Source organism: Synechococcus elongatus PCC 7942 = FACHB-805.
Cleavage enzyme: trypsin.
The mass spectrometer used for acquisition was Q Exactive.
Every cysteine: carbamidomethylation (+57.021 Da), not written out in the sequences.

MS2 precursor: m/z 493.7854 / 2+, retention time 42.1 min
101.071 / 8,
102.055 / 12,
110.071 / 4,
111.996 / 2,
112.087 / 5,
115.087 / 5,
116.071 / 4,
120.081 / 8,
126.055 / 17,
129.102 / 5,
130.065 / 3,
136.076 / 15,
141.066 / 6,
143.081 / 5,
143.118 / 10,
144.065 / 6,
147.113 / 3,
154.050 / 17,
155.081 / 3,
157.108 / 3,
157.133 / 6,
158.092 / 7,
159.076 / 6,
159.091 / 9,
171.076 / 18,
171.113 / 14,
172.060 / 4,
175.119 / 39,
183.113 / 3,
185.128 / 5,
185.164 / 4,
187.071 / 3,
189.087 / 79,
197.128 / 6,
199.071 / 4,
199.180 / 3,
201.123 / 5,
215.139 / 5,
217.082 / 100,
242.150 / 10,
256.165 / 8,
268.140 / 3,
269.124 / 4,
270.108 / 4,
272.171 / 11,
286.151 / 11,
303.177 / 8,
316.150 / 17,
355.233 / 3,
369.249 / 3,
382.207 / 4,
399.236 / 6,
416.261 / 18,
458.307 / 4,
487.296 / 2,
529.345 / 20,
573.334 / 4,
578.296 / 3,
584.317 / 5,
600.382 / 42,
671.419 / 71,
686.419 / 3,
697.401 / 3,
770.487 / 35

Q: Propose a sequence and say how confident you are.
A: SEVAALLQR
Match probability: 99%
Other candidates: -

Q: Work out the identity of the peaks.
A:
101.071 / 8 [imm(Q)],
102.055 / 12 [imm(E)],
110.071 / 4 [?],
111.996 / 2 [?],
112.087 / 5 [imm(R-NH3)],
115.087 / 5 [internal AA-CO],
116.071 / 4 [?],
120.081 / 8 [?],
126.055 / 17 [?],
129.102 / 5 [?],
130.065 / 3 [?],
136.076 / 15 [?],
141.066 / 6 [?],
143.081 / 5 [internal AA],
143.118 / 10 [internal VA-CO],
144.065 / 6 [?],
147.113 / 3 [?],
154.050 / 17 [?],
155.081 / 3 [?],
157.108 / 3 [y1-H2O],
157.133 / 6 [internal AL-CO],
158.092 / 7 [y1-NH3],
159.076 / 6 [?],
159.091 / 9 [?],
171.076 / 18 [?],
171.113 / 14 [internal VA],
172.060 / 4 [?],
175.119 / 39 [y1],
183.113 / 3 [?],
185.128 / 5 [internal AL],
185.164 / 4 [?],
187.071 / 3 [?],
189.087 / 79 [a2],
197.128 / 6 [?],
199.071 / 4 [b2-H2O],
199.180 / 3 [?],
201.123 / 5 [?],
215.139 / 5 [?],
217.082 / 100 [b2],
242.150 / 10 [internal LQ],
256.165 / 8 [internal AAL],
268.140 / 3 [?],
269.124 / 4 [?],
270.108 / 4 [?],
272.171 / 11 [?],
286.151 / 11 [y2-NH3],
303.177 / 8 [y2],
316.150 / 17 [b3],
355.233 / 3 [internal LLQ],
369.249 / 3 [internal AALL],
382.207 / 4 [?],
399.236 / 6 [y3-NH3],
416.261 / 18 [y3],
458.307 / 4 [?],
487.296 / 2 [?],
529.345 / 20 [y4],
573.334 / 4 [?],
578.296 / 3 [?],
584.317 / 5 [?],
600.382 / 42 [y5],
671.419 / 71 [y6],
686.419 / 3 [?],
697.401 / 3 [?],
770.487 / 35 [y7]